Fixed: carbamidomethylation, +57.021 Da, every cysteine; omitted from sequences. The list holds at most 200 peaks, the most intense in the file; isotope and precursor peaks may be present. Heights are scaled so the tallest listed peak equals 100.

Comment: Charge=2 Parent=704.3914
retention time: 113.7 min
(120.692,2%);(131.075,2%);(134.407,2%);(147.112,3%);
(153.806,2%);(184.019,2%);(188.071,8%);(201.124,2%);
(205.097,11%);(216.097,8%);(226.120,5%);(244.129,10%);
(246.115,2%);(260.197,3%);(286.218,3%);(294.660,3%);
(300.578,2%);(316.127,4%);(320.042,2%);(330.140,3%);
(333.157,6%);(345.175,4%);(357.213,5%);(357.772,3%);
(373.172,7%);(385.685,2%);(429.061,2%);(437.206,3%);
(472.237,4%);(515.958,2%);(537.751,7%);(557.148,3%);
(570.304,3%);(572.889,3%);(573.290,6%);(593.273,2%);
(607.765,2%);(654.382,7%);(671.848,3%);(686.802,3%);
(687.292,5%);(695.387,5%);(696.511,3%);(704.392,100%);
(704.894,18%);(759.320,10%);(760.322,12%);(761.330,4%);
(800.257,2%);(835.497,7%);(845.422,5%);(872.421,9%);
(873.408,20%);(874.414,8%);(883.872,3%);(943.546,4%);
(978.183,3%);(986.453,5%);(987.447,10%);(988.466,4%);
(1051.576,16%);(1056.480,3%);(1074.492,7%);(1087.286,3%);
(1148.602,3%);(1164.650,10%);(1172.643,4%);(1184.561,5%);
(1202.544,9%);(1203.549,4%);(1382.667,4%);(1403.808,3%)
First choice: DKITDK(+100.02)IAYLK
Estimated confidence: 0.98
Could also be: none
Elemental formula: C64H106N14O21
Error: +1.8 ppm
Protein's organism: Saccharomyces cerevisiae
Order taken from the database: D1-K2, T4-D5, K6-Y9
Annotation: y1 147.112, y2 260.197, y6 835.497, y8 1051.576, y9 1164.650, b2 244.129, b3 357.213, b5 573.290, b9 1148.602, b2-H2O 226.120, parent-H2O++ 695.387, parent++ 704.392, parent++ isotope 704.894

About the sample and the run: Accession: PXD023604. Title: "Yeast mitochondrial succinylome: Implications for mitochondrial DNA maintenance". The origin of the sample is Saccharomyces cerevisiae. The sample: material: mitochondria (mitoplasts); genotype: wild type; extract: anti-succinyllysine enrichment. Proteolysis: trypsin. Fragmentation was carried out by HCD, with LTQ Orbitrap Elite as the instrument.